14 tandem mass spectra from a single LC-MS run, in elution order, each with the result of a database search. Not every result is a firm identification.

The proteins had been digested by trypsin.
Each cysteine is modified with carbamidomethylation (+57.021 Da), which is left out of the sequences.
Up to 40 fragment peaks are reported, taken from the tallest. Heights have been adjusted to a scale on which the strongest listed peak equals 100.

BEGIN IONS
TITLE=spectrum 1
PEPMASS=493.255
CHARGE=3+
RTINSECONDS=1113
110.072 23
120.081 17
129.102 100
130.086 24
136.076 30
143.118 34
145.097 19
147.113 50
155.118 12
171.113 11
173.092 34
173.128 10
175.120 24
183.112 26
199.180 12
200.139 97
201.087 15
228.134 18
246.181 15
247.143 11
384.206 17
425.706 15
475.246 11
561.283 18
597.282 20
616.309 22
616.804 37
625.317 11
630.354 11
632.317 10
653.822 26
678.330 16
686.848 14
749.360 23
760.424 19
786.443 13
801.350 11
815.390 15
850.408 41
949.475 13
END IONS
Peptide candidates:
- NLQTAVTACNKEK selected as M+1 (prob. 0.99)
Peak assignments: 147.113 (y1), 678.330 (y5), 749.360 (y6), 850.408 (y7), 425.706 (y7^2+), 949.475 (y8), 475.246 (y8^2+), 561.283 (y10^2+), 625.317 (y11^2+), 228.134 (b2), 129.102 (y1-H2O), 130.086 (y1-NH3), 616.309 (y11-H2O^2+), 616.804 (y11-NH3^2+), 200.139 (a2), 143.118 (int. AV-CO), 145.097 (int. TA-CO), 171.113 (int. AV), 173.092 (int. TA)

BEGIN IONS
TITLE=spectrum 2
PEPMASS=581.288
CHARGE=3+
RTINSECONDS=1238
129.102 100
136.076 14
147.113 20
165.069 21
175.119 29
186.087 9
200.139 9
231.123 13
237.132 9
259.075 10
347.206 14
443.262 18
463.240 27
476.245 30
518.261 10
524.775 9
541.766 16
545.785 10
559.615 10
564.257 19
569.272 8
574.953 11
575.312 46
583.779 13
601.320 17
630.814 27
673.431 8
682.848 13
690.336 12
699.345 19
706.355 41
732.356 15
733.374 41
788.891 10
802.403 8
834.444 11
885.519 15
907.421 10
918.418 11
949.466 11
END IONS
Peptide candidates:
- M(+15.99)QTYMANPDKIERK selected as M+1 (prob. 0.90)
Peak assignments: 147.113 (y1), 673.431 (y5), 885.519 (y7), 443.262 (y7^2+), 601.320 (y10^2+), 682.848 (y11^2+), 733.374 (y12^2+), 129.102 (y1-H2O), 788.891 (y13-NH3^2+), 259.075 (b2-NH3), 559.615 (parent-CH4SO^3+), 574.953 (parent-H2O^3+), 136.076 (immonium Y)

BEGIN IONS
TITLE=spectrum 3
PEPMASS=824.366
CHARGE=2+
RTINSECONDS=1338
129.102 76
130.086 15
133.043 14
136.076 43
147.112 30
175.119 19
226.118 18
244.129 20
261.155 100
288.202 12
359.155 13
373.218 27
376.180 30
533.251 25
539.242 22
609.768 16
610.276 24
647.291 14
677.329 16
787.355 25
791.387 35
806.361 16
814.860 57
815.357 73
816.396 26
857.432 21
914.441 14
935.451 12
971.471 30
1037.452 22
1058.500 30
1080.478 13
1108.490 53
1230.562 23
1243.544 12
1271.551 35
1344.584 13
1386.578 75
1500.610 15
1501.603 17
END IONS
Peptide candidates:
- EAIDRSDSYAYDNK selected as M+1 (prob. 0.99)
Peak assignments: 147.112 (y1), 261.155 (y2), 376.180 (y3), 539.242 (y4), 610.276 (y5), 609.768 (y10^2+), 787.355 (b7), 1037.452 (b9), 1108.490 (b10), 1271.551 (b11), 1386.578 (b12), 1500.610 (b13), 129.102 (y1-H2O), 130.086 (y1-NH3), 244.129 (y2-NH3), 359.155 (y3-NH3), 814.860 (parent-H2O^2+), 815.357 (parent-NH3^2+), 136.076 (immonium Y), 1501.603 (b13 13C)

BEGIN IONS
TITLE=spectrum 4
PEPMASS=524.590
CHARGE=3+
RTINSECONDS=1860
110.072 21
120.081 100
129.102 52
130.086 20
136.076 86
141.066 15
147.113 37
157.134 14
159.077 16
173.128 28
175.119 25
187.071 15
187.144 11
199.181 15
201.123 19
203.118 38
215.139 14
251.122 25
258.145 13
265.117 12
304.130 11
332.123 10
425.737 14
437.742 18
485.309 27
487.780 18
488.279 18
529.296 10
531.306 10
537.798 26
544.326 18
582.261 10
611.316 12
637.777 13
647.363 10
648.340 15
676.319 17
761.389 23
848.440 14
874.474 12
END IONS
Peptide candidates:
- ADFGAAGMTVTEDRK selected as M+3 (prob. 0.55)
Peak assignments: 147.113 (y1), 648.340 (y5), 848.440 (y7), 187.071 (b2), 129.102 (y1-H2O), 130.086 (y1-NH3), 159.077 (a2), 120.081 (immonium F)

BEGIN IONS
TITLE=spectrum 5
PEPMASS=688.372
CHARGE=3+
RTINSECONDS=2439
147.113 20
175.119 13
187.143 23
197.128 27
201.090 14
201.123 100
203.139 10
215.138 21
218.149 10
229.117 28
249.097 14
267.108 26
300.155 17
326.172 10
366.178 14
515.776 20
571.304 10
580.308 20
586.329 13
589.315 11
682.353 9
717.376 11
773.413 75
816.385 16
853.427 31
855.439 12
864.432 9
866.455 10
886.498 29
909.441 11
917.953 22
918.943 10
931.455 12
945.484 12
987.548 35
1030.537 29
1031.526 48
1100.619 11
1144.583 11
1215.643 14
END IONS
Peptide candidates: none found

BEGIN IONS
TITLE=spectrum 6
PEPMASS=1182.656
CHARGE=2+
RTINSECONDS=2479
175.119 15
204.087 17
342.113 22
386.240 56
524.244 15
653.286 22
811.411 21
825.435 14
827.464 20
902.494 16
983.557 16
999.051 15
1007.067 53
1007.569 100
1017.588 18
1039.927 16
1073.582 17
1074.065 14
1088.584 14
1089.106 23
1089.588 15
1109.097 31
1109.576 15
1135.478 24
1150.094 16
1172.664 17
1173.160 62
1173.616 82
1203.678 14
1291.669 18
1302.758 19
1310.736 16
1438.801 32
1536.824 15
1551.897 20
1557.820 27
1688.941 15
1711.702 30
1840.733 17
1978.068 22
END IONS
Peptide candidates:
- VSYPINHIENIVRPVSSAPAAK selected as M+2 (prob. 0.80)
- VSYPIN(+0.98)HIENIVRPVSSAPAAK selected as M+1 (prob. 0.05)
Either deamidation, or the instrument picked a heavier isotope.
Peak assignments for the first candidate: 386.240 (y4), 827.464 (y9), 983.557 (y10), 1438.801 (y14), 1551.897 (y15), 1688.941 (y16), 1007.067 (y19^2+), 1088.584 (y20^2+), 811.411 (b7), 1007.569 (y19^2+ 13C)

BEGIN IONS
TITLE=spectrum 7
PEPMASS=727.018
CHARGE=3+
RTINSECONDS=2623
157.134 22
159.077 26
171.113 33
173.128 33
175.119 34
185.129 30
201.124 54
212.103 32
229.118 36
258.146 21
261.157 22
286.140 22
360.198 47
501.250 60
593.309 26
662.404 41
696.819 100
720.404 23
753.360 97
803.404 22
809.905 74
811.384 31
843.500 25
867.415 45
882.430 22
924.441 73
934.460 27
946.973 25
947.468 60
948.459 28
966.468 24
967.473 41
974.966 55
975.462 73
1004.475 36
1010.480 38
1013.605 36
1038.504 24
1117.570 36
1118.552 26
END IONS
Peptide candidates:
- GIDEM(+15.99)EEKLGLDDSQIIEK selected as M+1 (prob. 0.85)
Peak assignments: 947.468 (y8), 1117.570 (y10), 1004.475 (y17^2+), 171.113 (b2), 286.140 (b3), 258.146 (a3)

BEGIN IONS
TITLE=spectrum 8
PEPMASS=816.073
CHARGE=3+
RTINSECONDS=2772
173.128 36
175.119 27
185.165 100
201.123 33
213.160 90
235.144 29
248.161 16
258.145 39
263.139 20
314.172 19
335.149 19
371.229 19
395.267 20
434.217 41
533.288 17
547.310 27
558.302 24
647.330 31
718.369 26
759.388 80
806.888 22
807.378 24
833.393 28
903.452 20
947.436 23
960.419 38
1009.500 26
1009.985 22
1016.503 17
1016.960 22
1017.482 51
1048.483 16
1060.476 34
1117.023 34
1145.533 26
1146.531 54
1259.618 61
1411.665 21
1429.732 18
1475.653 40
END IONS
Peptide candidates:
- LVLSLGYSHPVEM(+15.99)EDPDGIETK selected as M+1 (prob. 0.80)
- LVLSLGYSHPVEM(+15.99)EDPEGLESK selected as M+1 (prob. 0.05)
Different peptides fit this precursor.
Peak assignments for the first candidate: 248.161 (y2), 547.310 (y5), 759.388 (y7), 1475.653 (y13), 960.419 (y17^2+), 1016.960 (y18^2+), 1060.476 (y19^2+), 1117.023 (y20^2+), 213.160 (b2), 1411.665 (y13-CH4SO), 395.267 (b4-H2O), 185.165 (a2), 258.145 (int. SLG), 371.229 (int. LSLG)

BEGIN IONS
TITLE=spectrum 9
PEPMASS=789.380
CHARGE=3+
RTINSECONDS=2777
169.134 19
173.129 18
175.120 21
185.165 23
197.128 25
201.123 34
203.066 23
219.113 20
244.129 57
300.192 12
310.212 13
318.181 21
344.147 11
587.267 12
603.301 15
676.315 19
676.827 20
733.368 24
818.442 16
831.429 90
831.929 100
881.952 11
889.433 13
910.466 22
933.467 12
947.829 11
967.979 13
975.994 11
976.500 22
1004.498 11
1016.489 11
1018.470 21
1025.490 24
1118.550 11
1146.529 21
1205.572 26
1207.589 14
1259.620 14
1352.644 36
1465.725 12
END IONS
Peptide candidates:
- LVQNDVYTSVHIEEYEAEAR selected as M+1 (prob. 0.25)
- LVQN(+0.98)DVYTSVHIEEYEAEAR (prob. 0.10)
Either deamidation, or the instrument picked a heavier isotope.
Peak assignments for the first candidate: 175.120 (y1), 933.467 (b8), 889.433 (y15-H2O^2+), 185.165 (a2)

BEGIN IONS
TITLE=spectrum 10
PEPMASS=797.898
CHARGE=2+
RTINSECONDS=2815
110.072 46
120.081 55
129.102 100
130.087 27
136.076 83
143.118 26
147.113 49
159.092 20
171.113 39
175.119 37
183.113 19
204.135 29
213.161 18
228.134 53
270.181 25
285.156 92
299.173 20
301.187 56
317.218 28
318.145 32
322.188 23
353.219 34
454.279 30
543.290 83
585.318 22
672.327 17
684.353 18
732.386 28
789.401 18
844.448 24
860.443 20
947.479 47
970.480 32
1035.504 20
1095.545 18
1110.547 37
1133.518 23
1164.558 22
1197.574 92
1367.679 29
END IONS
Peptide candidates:
- LNGLSYSQFMHGLK (prob. 0.90)
Peak assignments: 147.113 (y1), 317.218 (y3), 454.279 (y4), 585.318 (y5), 732.386 (y6), 860.443 (y7), 947.479 (y8), 1110.547 (y9), 1197.574 (y10), 1367.679 (y12), 228.134 (b2), 285.156 (b3), 129.102 (y1-H2O), 130.087 (y1-NH3), 789.401 (parent-NH3^2+), 143.118 (int. GL-CO), 171.113 (int. GL), 110.072 (immonium H), 120.081 (immonium F), 136.076 (immonium Y)

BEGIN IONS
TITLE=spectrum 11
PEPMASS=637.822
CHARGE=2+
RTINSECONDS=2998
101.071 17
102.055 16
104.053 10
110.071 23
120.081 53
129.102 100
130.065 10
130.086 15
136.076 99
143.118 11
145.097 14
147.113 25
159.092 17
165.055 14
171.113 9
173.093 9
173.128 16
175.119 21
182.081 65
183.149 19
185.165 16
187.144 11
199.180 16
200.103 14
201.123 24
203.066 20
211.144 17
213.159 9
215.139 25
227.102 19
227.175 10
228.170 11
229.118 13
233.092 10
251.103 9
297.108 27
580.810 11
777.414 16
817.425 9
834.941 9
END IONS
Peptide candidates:
- VKSTVFDISDY selected as M+1 (prob. 0.80)
Peak assignments: 182.081 (y1), 297.108 (y2), 228.170 (b2), 777.414 (b7), 211.144 (b2-NH3), 120.081 (immonium F), 136.076 (immonium Y)

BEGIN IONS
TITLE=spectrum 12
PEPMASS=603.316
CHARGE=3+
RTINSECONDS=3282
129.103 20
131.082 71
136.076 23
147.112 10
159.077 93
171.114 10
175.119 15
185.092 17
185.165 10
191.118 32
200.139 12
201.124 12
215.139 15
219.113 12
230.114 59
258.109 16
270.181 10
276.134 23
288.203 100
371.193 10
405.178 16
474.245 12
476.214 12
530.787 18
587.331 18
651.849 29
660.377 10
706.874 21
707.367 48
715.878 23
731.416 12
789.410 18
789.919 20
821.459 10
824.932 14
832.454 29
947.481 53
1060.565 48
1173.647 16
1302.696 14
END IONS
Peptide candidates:
- SAAFQEIIDTAEKDLR selected as M+1 (prob. 0.99)
Peak assignments: 175.119 (y1), 288.203 (y2), 832.454 (y7), 947.481 (y8), 474.245 (y8^2+), 1060.565 (y9), 530.787 (y9^2+), 1173.647 (y10), 587.331 (y10^2+), 1302.696 (y11), 651.849 (y11^2+), 715.878 (y12^2+), 789.410 (y13^2+), 824.932 (y14^2+), 159.077 (b2), 230.114 (b3), 706.874 (y12-H2O^2+), 707.367 (y12-NH3^2+), 131.082 (a2), 191.118 (int. AF-CO), 219.113 (int. AF), 258.109 (int. QE), 276.134 (int. FQ), 371.193 (int. QEI), 405.178 (int. FQE), 476.214 (int. AFQE), 789.919 (y13^2+ 13C)

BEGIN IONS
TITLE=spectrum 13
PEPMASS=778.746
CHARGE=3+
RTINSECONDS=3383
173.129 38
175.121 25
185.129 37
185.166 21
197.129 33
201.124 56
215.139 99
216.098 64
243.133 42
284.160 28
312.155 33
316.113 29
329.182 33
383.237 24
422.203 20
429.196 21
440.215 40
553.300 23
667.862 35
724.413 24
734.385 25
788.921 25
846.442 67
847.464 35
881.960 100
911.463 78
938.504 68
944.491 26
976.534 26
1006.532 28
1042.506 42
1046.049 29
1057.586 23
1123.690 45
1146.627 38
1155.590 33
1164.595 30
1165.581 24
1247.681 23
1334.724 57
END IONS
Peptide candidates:
- ELSQLADEISTGLETLKADTAK selected as M+1 (prob. 0.90)
Peak assignments: 976.534 (y9), 1146.627 (y11), 1247.681 (y12), 1334.724 (y13), 667.862 (y13^2+), 724.413 (y14^2+), 788.921 (y15^2+), 846.442 (y16^2+), 881.960 (y17^2+), 938.504 (y18^2+), 1046.049 (y20^2+), 243.133 (b2), 201.124 (y2-NH3), 312.155 (b3-H2O), 440.215 (b4-H2O), 553.300 (b5-H2O), 215.139 (a2), 185.129 (int. LA), 216.098 (int. SQ), 316.113 (int. ADE), 329.182 (int. LSQ)

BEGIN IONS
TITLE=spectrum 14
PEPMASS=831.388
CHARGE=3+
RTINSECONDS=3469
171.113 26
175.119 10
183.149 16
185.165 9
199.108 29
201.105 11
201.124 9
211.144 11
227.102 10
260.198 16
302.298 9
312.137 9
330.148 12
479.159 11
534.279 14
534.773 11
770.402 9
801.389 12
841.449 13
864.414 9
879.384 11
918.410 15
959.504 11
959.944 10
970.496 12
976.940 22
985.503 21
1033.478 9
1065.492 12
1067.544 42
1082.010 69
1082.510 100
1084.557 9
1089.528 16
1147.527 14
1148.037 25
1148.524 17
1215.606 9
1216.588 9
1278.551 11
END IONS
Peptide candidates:
- TPMPIAQMEQEFPEAYAEFLK, carrying a sodium ion in place of a proton (+21.982 Da) at an undetermined site (prob. 0.90)
Peak assignments: 260.198 (y2), 770.402 (y6), 841.449 (y7), 970.496 (y8), 1067.544 (y9), 534.279 (y9^2+), 976.940 (y16^2+), 1033.478 (y17^2+), 1082.010 (y18^2+), 1147.527 (y19^2+), 199.108 (b2), 330.148 (b3), 1278.551 (b11), 312.137 (b3-H2O), 171.113 (a2), 183.149 (int. PI-CO), 211.144 (int. PI), 227.102 (int. PE), 1082.510 (y18^2+ 13C), 1148.037 (y19^2+ 13C)